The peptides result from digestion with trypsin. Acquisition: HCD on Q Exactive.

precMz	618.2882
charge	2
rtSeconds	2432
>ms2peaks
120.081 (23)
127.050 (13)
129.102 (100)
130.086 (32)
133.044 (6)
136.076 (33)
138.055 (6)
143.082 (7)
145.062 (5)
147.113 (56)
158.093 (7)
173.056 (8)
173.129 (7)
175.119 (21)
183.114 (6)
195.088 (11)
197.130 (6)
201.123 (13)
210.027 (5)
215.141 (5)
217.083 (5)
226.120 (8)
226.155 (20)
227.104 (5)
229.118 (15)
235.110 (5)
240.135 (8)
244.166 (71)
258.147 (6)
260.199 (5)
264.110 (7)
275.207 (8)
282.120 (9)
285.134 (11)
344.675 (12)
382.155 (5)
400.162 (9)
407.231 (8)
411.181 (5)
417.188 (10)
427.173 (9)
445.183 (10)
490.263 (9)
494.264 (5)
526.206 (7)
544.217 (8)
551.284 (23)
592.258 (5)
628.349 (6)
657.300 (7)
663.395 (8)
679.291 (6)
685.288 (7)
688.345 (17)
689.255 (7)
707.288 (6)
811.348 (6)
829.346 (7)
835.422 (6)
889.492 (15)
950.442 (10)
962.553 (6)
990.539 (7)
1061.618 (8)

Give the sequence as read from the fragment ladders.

The precursor sits at m/z 618.2882 with charge 2+, so the neutral mass is 1234.562 Da.

Stepping through the y ions from the C-terminus, beginning from water plus a proton (19.018):
y1 147.113: +128.095 = K
y2 244.166: +97.053 = P
y3 407.231: +163.065 = Y
y4 494.264: +87.033 = S
y5 551.284: +57.020 = G
y6 688.345: +137.061 = H
y7 835.422: +147.077 = F
y8 950.442: +115.020 = D
The last y ion falls 285.13 short of MH+, which corresponds to a gap, perhaps E + R

Stepping through the b ions from the N-terminus, beginning from a proton (1.007):
b2 173.056: +172.049 = a gap, perhaps D + G
b? 685.288: +512.232 = a gap that this step does not resolve
b? 829.346: +144.058 = a gap, perhaps G + S
Step from the last b ion to MH+ less water: 388.21 = a gap that this step does not resolve

Across the two ladders, b 173.056 to the complement of y 950.442: 113.08 = L/I

What the steps support is {172.049}LDFHGSYPK; they leave the rest open. Each L may be isoleucine.

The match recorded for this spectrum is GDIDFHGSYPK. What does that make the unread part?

172.049 = GD (calculated 172.048)
Whole peptide: calculated 1234.562 Da, measured 1234.562.

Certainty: confident
Explained peaks:
mz,ion
120.081,F immonium
129.102,y1-18
130.086,y1-17
136.076,Y immonium
145.062,a2
147.113,y1
173.056,b2
195.088,int(HG)
201.123,int(DI-28)
226.155,y2-18
229.118,int(DI)
244.166,y2
258.147,a3
264.110,int(HGS-18)
282.120,int(HGS)
285.134,int(FH)
344.675,y6(2+)
400.162,int(DFH)
407.231,y3
445.183,int(HGSY)
494.264,y4
551.284,y5
657.300,a6
685.288,b6
688.345,y6
811.348,b8-18
829.346,b8
835.422,y7
950.442,y8